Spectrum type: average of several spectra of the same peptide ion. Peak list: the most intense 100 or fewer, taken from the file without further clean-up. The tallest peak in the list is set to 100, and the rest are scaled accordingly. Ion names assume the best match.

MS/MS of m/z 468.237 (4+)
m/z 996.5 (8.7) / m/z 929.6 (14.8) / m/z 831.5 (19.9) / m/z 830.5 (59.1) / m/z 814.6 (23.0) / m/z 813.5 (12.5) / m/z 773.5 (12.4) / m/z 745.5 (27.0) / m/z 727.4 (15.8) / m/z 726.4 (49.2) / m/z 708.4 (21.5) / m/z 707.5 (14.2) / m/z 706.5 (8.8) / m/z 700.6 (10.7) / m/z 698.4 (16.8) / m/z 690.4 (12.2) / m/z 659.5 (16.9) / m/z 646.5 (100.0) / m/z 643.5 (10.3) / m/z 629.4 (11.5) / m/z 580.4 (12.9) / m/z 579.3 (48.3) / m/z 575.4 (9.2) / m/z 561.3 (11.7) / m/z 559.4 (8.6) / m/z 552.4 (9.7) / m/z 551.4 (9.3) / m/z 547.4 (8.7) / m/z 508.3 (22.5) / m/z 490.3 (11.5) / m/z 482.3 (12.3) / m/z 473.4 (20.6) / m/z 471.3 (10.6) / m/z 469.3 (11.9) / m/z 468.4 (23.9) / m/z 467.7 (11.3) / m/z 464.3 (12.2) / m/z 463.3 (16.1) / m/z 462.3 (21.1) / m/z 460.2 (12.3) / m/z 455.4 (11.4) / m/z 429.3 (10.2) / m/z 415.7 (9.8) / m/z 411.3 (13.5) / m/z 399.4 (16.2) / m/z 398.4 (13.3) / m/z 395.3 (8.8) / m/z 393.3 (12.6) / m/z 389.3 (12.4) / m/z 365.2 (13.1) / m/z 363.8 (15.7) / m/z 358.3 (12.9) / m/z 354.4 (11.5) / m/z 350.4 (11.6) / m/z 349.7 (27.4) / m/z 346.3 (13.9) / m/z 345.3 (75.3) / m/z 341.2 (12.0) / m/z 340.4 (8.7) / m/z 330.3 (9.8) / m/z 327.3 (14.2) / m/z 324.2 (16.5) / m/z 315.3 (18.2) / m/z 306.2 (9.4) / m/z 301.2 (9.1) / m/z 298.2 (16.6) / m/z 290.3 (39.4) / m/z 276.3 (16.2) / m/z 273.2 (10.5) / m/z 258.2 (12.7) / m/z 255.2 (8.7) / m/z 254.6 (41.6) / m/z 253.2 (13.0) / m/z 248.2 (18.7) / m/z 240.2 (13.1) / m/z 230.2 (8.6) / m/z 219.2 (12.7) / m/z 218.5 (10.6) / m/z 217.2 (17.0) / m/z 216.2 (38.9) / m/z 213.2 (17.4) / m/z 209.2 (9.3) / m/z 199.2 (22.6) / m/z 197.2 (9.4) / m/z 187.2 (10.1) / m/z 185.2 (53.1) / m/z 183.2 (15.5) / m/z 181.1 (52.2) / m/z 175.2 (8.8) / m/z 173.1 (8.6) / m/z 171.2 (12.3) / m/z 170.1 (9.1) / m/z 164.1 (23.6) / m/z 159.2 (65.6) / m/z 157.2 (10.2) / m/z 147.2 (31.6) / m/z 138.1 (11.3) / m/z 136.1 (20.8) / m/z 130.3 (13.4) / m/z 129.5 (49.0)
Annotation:
y1 147.2
y2 248.2
y3 345.3
y4 473.4
y5 659.5
y6 773.5
y7 830.5
y8 929.6
y12 2+ 700.6
b2 216.2
y2-H2O 230.2
y3-H2O 327.3
y4-H2O 455.4
y7-NH3 813.5
b2-NH3 199.2
b5 or b9 2+ 471.3
Imm-W 159.2
y7 isotope 831.5
Proposed sequence: SQPSAHDAFVGNWKPTK (99%)
Modifications: none; Residues the ladder does not order: S1-Q2, P3-A5, H6-F9

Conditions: Taxonomy: Zea mays. These are HCD spectra. Expect fragment mass errors of up to 0.5 m/z.